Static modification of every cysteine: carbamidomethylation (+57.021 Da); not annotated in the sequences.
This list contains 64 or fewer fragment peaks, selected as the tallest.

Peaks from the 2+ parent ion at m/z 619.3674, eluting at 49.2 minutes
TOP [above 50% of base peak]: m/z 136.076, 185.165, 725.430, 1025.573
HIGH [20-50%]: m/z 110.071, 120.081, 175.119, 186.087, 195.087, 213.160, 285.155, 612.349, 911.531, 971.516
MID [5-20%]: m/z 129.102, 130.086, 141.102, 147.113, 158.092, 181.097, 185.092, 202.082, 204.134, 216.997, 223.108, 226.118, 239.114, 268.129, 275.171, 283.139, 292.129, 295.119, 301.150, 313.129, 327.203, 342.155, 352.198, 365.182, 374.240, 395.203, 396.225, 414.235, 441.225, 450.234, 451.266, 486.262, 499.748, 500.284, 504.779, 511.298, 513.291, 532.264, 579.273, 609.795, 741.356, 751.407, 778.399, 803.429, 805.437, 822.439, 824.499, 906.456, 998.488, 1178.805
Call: LVNSVLTHVAGK 99%
Elemental formula: C55H96N16O16; Calculated mass: 1236.7190 Da; Error: +1.0 ppm; Share of listed intensity explained: 52%; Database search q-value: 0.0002; Protein: Eukaryotic translation initiation factor 2 subunit alpha (A0A0F7SP08); Protein positions: 102-113; Species: Phaffia rhodozyma; Order taken from the database: L1-V2
Labelled peaks: 110.071: immonium H | 129.102: y1-H2O | 130.086: y1-NH3 | 147.113: y1 | 185.165: a2 | 202.082: int(NS) | 204.134: y2 | 213.160: b2 | 239.114: int(TH) | 275.171: y3 | 283.139: int(VNS-H2O) | 301.150: int(VNS) | 327.203: b3 | 352.198: int(LTH) | 374.240: y4 | 396.225: b4-H2O | 414.235: b4 | 451.266: int(VLTH) | 504.779: y10-NH3^2 | 511.298: y5 | 513.291: y10^2 | 612.349: y6 | 725.430: y7 | 824.499: y8 | 911.531: y9 | 1025.573: y10

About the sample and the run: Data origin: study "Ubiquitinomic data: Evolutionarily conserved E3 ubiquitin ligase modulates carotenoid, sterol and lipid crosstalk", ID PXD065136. In terms of species, the sample is from Phaffia rhodozyma. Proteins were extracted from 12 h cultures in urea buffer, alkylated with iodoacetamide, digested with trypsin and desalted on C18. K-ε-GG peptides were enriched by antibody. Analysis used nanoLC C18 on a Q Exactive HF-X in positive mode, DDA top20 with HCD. The sample: strain: CBS 6938; genotype: wild type; material: cells; time: 12 h culture; extract: K-ε-GG ubiquitin remnant peptide enrichment. The peptides come from proteins digested with trypsin. Fragmentation: HCD; instrument: Q Exactive HF-X.